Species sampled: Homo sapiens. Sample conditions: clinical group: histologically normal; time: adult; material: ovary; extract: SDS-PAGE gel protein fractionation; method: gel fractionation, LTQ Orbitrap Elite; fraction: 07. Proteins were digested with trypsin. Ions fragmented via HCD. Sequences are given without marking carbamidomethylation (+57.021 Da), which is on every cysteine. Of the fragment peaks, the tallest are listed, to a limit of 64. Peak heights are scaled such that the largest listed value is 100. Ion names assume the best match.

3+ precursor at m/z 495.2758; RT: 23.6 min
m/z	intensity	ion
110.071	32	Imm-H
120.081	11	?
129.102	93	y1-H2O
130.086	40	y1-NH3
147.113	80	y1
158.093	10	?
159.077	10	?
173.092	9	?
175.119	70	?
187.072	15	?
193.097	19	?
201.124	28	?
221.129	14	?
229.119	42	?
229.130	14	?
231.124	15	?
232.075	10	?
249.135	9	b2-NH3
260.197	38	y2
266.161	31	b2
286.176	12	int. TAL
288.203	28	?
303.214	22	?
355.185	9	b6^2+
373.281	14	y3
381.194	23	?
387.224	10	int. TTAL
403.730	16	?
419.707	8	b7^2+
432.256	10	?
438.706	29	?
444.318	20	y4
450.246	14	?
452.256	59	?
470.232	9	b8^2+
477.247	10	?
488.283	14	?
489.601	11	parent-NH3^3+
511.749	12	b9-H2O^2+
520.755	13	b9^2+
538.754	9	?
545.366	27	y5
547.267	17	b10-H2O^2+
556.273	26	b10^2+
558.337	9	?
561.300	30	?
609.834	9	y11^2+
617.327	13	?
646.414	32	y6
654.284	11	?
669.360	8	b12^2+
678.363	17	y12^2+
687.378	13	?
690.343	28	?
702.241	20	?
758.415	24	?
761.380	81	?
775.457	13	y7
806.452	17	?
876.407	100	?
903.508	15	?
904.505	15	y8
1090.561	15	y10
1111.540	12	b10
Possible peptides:
#1 KHKGEEETTALLK (0.99)
Formula: C64H110N18O22; Calculated mass: 1482.8042 Da; Precursor error: +0.9 ppm; Intensity explained: 42%; Backbone bonds with an ion: 11 of 12; Order taken from the database: G4-E5